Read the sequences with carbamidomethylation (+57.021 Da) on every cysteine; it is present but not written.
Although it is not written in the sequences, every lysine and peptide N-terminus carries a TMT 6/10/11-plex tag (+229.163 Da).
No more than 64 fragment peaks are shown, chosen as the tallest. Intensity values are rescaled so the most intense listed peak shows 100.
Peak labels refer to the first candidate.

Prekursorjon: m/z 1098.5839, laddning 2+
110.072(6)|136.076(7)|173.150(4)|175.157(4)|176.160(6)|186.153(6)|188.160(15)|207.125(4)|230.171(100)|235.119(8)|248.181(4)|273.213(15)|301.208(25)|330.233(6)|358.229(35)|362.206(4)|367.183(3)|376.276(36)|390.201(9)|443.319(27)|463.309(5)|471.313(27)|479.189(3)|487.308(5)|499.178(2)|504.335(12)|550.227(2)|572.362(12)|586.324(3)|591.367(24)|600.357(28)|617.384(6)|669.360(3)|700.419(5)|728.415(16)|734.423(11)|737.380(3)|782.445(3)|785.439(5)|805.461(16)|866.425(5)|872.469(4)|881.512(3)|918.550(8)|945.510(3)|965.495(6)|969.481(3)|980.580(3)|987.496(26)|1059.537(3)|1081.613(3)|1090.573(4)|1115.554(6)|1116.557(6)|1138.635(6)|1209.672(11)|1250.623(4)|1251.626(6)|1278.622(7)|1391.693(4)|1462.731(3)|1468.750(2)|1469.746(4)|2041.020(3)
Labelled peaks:
376.276,y1+
504.335,y2+
591.367,y3+
734.423,y4+
805.461,y5+
918.550,y6+
1081.613,y7+
1138.635,y8+
1209.672,y9+
1468.750,y12+
301.208,b1+
358.229,b2+
471.313,b3+
600.357,b4+
728.415,b5+
785.439,b6+
872.469,b7+
987.496,b8+
1115.554,b10+
1278.622,b11+
1391.693,b12+
1462.731,b13+
487.308,y2-NH3+
969.481,b8-H2O+
273.213,a1+
330.233,a2+
443.319,a3+
572.362,a4+
700.419,a5+
1250.623,a11+
136.076,Imm-Y
230.171,tag ion
1116.557,b10+ isotope
Likeliest peptide: AGLEQGSDAGYLAE(me)SQK
Probability: 0.90
Mods: methylation on E14
Intensity explained: 78%
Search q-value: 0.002
From protein: Trifunctional enzyme subunit alpha, mitochondrial (Hadha, Q8BMS1)
Precursor neutral mass: 2195.153 Da

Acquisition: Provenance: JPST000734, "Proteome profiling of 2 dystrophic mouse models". organism=Mus musculus. Experimental condition: strain: C57BL/6 background; material: tibialis anterior muscle; health: mixed: healthy and Duchenne muscular dystrophy models; time: 16 weeks of age; multiplexed genotypes: wild type, mdx, mdx52 (3 mice each); fraction: IEF fraction 35. Peptides were generated by digestion with trypsin. Run on Q Exactive, fragmented with HCD.